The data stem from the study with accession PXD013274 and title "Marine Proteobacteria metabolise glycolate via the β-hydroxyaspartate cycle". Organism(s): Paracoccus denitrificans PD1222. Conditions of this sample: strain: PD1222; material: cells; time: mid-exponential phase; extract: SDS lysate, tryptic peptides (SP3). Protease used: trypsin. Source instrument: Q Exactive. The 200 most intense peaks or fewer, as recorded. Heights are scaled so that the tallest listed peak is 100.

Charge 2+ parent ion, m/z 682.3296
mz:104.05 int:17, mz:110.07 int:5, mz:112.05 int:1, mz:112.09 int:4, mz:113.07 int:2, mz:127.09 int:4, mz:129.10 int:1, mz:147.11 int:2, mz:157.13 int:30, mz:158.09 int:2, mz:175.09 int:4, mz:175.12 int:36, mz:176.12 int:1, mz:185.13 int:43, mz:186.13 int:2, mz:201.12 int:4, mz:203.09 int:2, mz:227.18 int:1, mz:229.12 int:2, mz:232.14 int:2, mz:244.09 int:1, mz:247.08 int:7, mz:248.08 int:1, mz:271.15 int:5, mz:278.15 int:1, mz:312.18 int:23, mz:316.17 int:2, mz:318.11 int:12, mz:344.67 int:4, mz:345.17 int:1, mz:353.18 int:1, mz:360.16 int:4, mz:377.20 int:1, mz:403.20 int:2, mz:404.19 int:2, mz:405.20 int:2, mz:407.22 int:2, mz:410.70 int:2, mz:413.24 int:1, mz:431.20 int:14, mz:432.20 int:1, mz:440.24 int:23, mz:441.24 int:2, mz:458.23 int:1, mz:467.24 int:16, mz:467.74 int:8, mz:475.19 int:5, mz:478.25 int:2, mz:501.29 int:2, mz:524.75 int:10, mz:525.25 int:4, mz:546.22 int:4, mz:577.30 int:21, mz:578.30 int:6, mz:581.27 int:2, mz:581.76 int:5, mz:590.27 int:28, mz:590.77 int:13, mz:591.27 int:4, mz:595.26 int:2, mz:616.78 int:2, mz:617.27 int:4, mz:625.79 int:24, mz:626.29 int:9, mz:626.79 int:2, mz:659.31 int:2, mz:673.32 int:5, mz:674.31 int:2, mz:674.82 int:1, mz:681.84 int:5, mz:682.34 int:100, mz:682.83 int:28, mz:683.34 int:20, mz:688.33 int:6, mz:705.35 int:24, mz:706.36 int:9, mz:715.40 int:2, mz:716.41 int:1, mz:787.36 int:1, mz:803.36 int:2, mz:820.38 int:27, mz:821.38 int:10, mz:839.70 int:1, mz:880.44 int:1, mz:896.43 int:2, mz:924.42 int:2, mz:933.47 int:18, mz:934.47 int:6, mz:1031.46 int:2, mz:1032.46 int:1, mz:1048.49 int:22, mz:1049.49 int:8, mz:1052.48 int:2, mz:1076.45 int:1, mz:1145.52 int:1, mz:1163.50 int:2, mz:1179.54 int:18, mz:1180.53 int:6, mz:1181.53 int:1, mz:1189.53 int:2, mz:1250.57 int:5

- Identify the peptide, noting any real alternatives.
  IAMDLDQHQHR (confident)

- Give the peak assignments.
  Imm-M	104.05
Imm-H	110.07
Imm-R-NH3	112.09
a2+	157.13
y1-NH3+	158.09
AM-CO internal	175.09
y1+	175.12
y1+ M+1	176.12
b2+	185.13
b2+ M+1	186.13
DL-CO internal	201.12
AM internal	203.09
DL internal	229.12
DQ internal	244.09
MD internal	247.08
MD internal M+1	248.08
y2+	312.18
b3+	316.17
AMD internal	318.11
y5-NH3++	344.67
y5-NH3++ M+1	345.17
y5++	353.18
MDL internal	360.16
a4+	403.20
y6++	410.70
b4+	431.20
b4+ M+1	432.20
y3+	440.24
y3+ M+1	441.24
y7-H2O++	458.23
y7++	467.24
y7++ M+1	467.74
MDLD internal	475.19
y8++	524.75
y8++ M+1	525.25
y4+	577.30
y4+ M+1	578.30
y9-H2O++	581.27
y9-NH3++	581.76
y9++	590.27
y9++ M+1	590.77
y9++ M+2	591.27
y10-H2O++	616.78
y10-NH3++	617.27
y10++	625.79
y10++ M+1	626.29
y10++ M+2	626.79
b6+	659.31
parent-H2O++	673.32
y5-NH3+	688.33
y5+	705.35
y5+ M+1	706.36
b7+	787.36
y6-NH3+	803.36
y6+	820.38
y6+ M+1	821.38
a8+	896.43
b8+	924.42
y7+	933.47
y7+ M+1	934.47
y8-NH3+	1031.46
y8-NH3+ M+1	1032.46
y8+	1048.49
y8+ M+1	1049.49
b9+	1052.48
y9+	1179.54
b10+	1189.53
y10+	1250.57

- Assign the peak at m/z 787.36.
  At m/z 787.36 the ion is b7+, which denotes the first 7 residues (IAMDLDQ), charge 1+.

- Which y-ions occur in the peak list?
  y1, y2, y3, y4, y5, y6, y7, y8, y9 and y10.